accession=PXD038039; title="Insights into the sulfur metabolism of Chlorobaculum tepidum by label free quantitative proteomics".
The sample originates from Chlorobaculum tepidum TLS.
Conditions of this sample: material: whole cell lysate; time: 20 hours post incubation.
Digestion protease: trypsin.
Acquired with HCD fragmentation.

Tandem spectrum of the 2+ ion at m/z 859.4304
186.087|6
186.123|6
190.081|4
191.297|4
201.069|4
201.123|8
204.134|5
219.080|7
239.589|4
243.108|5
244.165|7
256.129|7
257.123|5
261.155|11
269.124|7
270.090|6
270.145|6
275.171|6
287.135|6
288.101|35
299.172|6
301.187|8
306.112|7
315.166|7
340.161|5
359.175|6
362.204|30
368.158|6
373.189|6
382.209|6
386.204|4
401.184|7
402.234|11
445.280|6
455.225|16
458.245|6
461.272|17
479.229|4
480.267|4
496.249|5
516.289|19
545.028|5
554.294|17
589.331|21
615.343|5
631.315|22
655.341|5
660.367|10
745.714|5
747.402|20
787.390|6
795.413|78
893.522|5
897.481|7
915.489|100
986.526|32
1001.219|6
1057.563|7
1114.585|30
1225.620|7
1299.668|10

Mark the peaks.
186.087 = internal GQ, 186.123 = y2-18, 201.069 = b2-18, 201.123 = internal SL, 204.134 = y2, 219.080 = b2, 243.108 = internal GQG, 256.129 = internal PAS, 257.123 = internal QGA, 261.155 = y3, 287.135 = internal ASAG, 288.101 = b3-18, 299.172 = internal LGQ, 306.112 = b3, 315.166 = internal VTGG, 362.204 = y4, 386.204 = internal SLGQ, 401.184 = b4-18, 455.225 = internal PASAGA, 458.245 = y11^2+, 461.272 = y5, 589.331 = y7, 660.367 = y8, 747.402 = y9, 897.481 = y11-18, 915.489 = y11, 986.526 = y12, 1057.563 = y13, 1114.585 = y14, 1225.620 = y15-17, 1299.668 = y16

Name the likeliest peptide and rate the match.
MSSLGQGAAPASAGAVTGGK
Conf.: 0.99
Alternatives: -

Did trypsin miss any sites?
No missed sites.

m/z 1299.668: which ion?
The signal at m/z 1299.668 corresponds to y16, namely the last 16 residues (GQGAAPASAGAVTGGK), charge 1+.

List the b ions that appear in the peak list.
b2 and b3.